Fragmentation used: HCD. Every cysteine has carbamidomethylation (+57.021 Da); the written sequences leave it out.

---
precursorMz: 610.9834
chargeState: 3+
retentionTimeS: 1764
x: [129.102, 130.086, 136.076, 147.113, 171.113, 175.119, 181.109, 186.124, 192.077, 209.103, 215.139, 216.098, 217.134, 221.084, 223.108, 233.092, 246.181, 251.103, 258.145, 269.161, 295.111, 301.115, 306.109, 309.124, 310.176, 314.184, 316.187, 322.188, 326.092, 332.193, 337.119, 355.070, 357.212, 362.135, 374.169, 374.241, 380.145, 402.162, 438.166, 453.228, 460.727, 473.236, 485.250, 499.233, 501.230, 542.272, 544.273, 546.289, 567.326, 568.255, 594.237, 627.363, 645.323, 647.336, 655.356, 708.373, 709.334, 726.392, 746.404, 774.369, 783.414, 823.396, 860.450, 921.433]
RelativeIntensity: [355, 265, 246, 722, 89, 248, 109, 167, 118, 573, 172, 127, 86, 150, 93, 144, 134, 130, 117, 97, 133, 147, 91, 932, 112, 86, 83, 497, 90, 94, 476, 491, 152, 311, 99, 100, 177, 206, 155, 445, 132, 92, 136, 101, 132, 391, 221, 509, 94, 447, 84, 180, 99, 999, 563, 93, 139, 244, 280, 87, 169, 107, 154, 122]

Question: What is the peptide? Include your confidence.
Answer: AHLYGIAGSTNVTGDQVK (prob. 99%)

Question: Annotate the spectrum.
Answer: y1-H2O = 129.10, y1-NH3 = 130.09, imm. Y = 136.08, y1 = 147.11, internal-GI = 171.11, a2 = 181.11, b2 = 209.10, internal-TN = 216.10, y2 = 246.18, internal-VTG = 258.15, internal-GDQ = 301.12, b3 = 322.19, y3-NH3 = 357.21, y3 = 374.24, internal-TGDQ = 402.16, b4 = 485.25, b5 = 542.27, y11-H2O++ = 544.27, y5 = 546.29, a6 = 627.36, y6 = 647.34, b6 = 655.36, b7 = 726.39, y7 = 746.40, b8 = 783.41, y8 = 860.45

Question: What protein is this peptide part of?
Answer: Fructose-1,6-bisphosphatase 1 (FBP1, P09467), residues 55 to 72.